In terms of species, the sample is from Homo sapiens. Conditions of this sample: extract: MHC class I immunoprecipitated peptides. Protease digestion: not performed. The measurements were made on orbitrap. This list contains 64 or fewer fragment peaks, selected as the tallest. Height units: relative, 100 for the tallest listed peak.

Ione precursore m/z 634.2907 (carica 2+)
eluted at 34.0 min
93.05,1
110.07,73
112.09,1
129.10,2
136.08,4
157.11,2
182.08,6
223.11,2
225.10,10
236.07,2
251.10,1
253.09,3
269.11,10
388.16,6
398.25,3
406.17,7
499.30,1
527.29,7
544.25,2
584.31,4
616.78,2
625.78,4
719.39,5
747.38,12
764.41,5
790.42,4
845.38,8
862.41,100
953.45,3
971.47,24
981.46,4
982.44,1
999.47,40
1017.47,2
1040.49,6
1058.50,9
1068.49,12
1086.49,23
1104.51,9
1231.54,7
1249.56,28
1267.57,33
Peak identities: 182.08 -> y1+, 269.11 -> y2+, 406.17 -> y3+, 398.25 -> b3+, 527.29 -> b4+, 584.31 -> b5+, 747.38 -> b6+, 862.41 -> b7+, 999.47 -> b8+, 1086.49 -> b9+, 251.10 -> y2-H2O+, 388.16 -> y3-H2O+, 845.38 -> b7-NH3+, 981.46 -> b8-H2O+, 982.44 -> b8-NH3+, 1068.49 -> b9-H2O+, 499.30 -> a4+, 719.39 -> a6+, 971.47 -> a8+, 1058.50 -> a9+, 1267.57 -> parent+, 225.10 -> int HS, 253.09 -> int DH, 110.07 -> imm H, 112.09 -> imm R-NH3, 136.08 -> imm Y
Rank 1: RLQEGYDHSY - 99%
Formula: C55H78N16O19
Error: +3.1 ppm
Explained intensity: 83%
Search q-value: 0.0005
Protein: S-formylglutathione hydrolase (ESD, P10768)
Protein positions: 253-262
Order taken from the database: R1-Q3